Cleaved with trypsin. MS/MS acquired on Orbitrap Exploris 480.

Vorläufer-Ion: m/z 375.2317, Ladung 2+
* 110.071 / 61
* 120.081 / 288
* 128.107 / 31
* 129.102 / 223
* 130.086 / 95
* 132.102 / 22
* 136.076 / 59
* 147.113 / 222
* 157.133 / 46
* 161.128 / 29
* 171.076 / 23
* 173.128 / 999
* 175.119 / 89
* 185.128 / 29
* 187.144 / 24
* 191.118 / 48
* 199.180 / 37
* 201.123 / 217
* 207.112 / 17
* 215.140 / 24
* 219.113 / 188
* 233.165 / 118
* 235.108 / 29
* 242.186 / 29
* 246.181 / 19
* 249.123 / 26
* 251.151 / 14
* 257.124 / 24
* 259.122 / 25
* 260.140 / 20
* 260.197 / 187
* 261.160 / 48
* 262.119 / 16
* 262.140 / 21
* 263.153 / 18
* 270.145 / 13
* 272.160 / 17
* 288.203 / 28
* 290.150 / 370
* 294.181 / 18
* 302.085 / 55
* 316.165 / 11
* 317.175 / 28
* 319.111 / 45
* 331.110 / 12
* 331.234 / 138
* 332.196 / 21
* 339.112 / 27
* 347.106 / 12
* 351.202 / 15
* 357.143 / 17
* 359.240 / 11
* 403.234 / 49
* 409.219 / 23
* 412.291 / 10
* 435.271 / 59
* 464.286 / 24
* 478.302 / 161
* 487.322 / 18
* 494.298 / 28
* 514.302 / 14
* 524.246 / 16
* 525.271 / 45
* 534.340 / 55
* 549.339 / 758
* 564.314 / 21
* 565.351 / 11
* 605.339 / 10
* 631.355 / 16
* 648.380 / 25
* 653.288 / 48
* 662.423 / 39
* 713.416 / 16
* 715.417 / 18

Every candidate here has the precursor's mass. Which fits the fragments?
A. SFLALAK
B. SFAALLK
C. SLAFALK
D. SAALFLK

C

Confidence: secure, 99%
Peak labels:
173.128	a2
549.339	y5
290.150	internal AFA
120.081	immonium F
129.102	y1-H2O
147.113	y1
201.123	b2
219.113	internal AF
260.197	y2
478.302	y4
331.234	y3
130.086	y1-NH3
403.234	internal LAFA
191.118	internal AF-CO
157.133	internal LA-CO
662.423	y6
242.186	y2-H2O
185.128	internal LA
332.196	internal LAF
272.160	b3